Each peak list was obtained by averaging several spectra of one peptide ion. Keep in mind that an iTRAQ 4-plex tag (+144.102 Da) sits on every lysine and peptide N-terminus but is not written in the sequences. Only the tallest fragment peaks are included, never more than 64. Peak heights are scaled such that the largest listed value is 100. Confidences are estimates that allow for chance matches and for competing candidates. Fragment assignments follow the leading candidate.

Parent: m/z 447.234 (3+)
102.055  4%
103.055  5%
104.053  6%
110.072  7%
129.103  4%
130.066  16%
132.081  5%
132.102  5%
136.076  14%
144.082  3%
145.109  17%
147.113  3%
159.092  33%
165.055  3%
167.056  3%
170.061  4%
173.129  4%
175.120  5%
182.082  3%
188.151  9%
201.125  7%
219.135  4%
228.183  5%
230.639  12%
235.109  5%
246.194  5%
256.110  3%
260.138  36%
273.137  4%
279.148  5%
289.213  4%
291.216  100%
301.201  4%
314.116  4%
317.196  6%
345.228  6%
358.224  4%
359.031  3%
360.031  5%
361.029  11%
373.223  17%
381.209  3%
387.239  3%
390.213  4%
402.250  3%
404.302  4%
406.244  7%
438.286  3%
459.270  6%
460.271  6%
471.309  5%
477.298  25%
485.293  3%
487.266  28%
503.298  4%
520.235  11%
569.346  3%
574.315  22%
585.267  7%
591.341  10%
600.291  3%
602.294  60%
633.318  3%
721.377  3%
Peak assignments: y1 at 291.216, b4 at 602.294, b1 at 260.138, imm. W at 159.092, b3 at 487.266, y2 at 477.298, y3-NH3 at 574.315, intact tag at 145.109, b2 at 373.223, y2-NH3²⁺ at 230.639, y3 at 591.341, b4-NH3 at 585.267, y2-NH3 at 460.271, a2 at 345.228, a3 at 459.270, y4-NH3 at 721.377
ID: DLNDFNWK - secure, 99%
PTMs: only the fixed ones; Monoisotopic mass: 1338.6812 Da; Intensity explained: 62%; From protein: Bifunctional glucose-6-phosphate 1-dehydrogenase/6-phosphogluconolactonase (GluPho, Q8IKU0); Position in protein: 26-33; Order taken from the database: none

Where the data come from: Sample from Plasmodium falciparum. Fragmentation | HCD.